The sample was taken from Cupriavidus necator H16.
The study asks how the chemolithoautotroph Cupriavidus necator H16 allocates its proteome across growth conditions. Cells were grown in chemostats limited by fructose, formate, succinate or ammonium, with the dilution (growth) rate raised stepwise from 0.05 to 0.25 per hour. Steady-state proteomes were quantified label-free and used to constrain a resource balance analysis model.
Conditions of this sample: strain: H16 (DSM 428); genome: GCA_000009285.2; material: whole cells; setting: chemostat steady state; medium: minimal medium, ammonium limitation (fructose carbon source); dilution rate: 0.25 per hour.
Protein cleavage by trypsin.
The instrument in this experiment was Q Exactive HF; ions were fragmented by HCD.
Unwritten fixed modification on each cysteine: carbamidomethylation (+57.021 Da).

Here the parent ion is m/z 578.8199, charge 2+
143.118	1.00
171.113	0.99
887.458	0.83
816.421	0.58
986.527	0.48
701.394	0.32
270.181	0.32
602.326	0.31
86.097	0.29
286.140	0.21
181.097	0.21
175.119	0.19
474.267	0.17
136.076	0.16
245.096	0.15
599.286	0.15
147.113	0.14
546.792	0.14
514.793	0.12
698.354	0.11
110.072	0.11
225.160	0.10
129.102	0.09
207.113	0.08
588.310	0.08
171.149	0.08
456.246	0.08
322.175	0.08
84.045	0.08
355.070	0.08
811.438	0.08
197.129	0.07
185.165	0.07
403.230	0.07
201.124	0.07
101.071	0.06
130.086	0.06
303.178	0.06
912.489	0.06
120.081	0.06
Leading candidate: AVVADVQAVER, almost certain, 99%
Modified residues: none
Formula: C49H85N15O17
Monoisotopic mass: 1155.6248 Da
Share of listed intensity explained: 68%
Species: Cupriavidus necator
Measured neutral mass: 1155.625 Da
Residues the ladder does not order: A1-V2, V9-E10
What each peak is: {"175.119": "y1", "403.230": "y3", "474.267": "y4", "602.326": "y5", "701.394": "y6", "816.421": "y7", "887.458": "y8", "986.527": "y9", "171.113": "b2", "270.181": "b3", "456.246": "b5", "143.118": "a2", "286.140": "int(VAD)", "84.045": "immonium E-H2O", "101.071": "immonium Q"}
Looks chimeric with: M(ox)PTLVAM(ox)AYK, charge 2, m/z 578.79; its peaks: y1 147.113, b2 245.096, y5 599.286, y6 698.354, y7 811.438, y8 912.489